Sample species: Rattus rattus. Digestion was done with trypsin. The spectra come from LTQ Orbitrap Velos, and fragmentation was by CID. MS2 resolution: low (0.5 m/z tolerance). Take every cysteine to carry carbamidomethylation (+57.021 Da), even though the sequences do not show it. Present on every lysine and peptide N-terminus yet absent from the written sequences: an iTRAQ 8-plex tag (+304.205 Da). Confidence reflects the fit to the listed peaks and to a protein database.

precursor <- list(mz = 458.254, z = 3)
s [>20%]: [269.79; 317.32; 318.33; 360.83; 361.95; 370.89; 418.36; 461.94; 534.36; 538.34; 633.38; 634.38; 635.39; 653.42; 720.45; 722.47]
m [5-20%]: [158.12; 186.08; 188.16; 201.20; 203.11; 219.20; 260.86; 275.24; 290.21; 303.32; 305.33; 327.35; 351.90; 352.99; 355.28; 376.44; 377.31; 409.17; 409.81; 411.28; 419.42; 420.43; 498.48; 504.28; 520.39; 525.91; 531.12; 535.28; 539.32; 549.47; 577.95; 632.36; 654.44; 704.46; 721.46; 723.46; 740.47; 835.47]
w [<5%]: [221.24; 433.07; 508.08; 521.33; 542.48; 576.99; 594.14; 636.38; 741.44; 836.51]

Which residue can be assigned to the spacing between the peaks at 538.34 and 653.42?
With a residue mass of 115.03, aspartate (D) matches the gap of 115.08.

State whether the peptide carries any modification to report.
No modification to report.

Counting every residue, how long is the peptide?
Length: 8 residues.

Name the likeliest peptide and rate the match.
GGDVSDSK
Certainty: 99%

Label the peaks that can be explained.
538.34 y2, 269.79 y2(2+), 653.42 y3, 327.35 y3(2+), 740.47 y4, 370.89 y4(2+), 534.36 b3, 633.38 b4, 317.32 b4(2+), 720.45 b5, 360.83 b5(2+), 835.47 b6, 418.36 b6(2+), 461.94 b7(2+), 520.39 y2-H2O, 635.39 y3-H2O, 351.90 b5-H2O(2+), 535.28 b3+i, 539.32 y2+i, 634.38 b4+i, 654.44 y3+i, 721.46 b5+i, 741.44 y4+i, 836.51 b6+i

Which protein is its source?
Nuclear factor NF-kappa-B p100 subunit (Nfkb2, A0A8I6G6F3, Rattus norvegicus), residues 318 to 325.